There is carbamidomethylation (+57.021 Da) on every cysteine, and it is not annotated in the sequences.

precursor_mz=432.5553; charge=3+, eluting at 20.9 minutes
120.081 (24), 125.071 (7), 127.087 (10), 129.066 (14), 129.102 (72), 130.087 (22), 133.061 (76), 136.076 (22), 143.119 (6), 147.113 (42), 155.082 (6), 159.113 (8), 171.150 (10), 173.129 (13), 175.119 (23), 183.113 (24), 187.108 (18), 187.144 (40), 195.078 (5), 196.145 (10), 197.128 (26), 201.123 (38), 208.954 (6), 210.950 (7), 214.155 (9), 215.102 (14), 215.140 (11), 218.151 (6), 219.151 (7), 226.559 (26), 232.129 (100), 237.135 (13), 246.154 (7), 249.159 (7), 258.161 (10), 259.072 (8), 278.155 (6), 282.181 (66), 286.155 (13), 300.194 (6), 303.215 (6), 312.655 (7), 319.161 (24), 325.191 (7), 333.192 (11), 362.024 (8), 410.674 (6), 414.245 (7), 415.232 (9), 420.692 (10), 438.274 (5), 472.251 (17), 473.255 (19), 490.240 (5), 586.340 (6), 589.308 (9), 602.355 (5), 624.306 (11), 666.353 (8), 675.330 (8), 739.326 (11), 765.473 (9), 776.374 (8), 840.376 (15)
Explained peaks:
y1 147.113
y5 624.306
y5 2+ 312.655
y6 739.326
y7 840.376
y7 2+ 420.692
y1-H2O 129.102
y1-NH3 130.087
y6-CH4SO 675.330
y7-CH4SO 776.374
b3-H2O 325.191
b4-H2O 438.274
a2 214.155
Plausible peptides:
1) QITLTDSDM[+15.9949]KK	0.90
Modified residues: oxidation on M9
Elemental formula: C53H94N14O21S
Bond coverage: 4 of 10
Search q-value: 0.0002
Stretches of unproven order: Q1-L4, S7-K10

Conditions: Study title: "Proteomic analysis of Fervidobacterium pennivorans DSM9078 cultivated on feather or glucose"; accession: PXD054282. Sample: Fervidobacterium pennivorans DSM 9078. The sample: strain: DSM 9078; genome: CP003260. The digestion used trypsin. Instrument of acquisition: Orbitrap Exploris 480.